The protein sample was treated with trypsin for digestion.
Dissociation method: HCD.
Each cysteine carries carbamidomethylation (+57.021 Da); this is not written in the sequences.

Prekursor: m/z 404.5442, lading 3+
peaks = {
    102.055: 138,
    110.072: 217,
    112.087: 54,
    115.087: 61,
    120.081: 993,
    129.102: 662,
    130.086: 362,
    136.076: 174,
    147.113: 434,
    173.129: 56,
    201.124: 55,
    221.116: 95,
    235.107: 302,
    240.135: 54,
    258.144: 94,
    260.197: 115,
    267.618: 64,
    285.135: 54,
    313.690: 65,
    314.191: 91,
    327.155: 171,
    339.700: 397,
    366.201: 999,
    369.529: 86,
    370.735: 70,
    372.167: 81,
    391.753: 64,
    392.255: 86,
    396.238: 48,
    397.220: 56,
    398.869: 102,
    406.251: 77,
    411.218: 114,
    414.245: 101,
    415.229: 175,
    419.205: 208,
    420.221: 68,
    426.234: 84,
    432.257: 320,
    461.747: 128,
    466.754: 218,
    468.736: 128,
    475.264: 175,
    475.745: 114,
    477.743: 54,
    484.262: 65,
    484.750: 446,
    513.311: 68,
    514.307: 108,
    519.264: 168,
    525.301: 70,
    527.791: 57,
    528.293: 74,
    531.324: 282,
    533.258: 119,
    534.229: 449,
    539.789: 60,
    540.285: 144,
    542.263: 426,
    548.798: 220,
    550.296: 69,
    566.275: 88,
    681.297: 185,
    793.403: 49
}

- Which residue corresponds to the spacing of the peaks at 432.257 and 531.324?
  A difference of 99.067 is observed; it matches valine (V), residue mass 99.068.

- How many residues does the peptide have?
  Its length is 9 residues.

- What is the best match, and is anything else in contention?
  1. DFRDFVREK (near certain)

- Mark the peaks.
  366.201 y8+++, 120.081 immonium F, 129.102 y1-H2O+, 534.229 b4+, 147.113 y1+, 339.700 y5++, 130.086 y1-NH3+, 432.257 y3+, 235.107 a2+, 531.324 y4+, 548.798 y8++, 466.754 y7-NH3++, 419.205 b3+, 681.297 b5+, 415.229 y3-NH3+, 475.264 y7++, 540.285 y8-NH3++, 102.055 immonium E, 468.736 b7++, 533.258 b8++, 398.869 precursor-NH3+++, 414.245 y3-H2O+, 258.144 y2-H2O+, 566.275 int FRDF, 513.311 y4-H2O+, 267.618 b4++, 539.789 y8-H2O++, 112.087 immonium R-NH3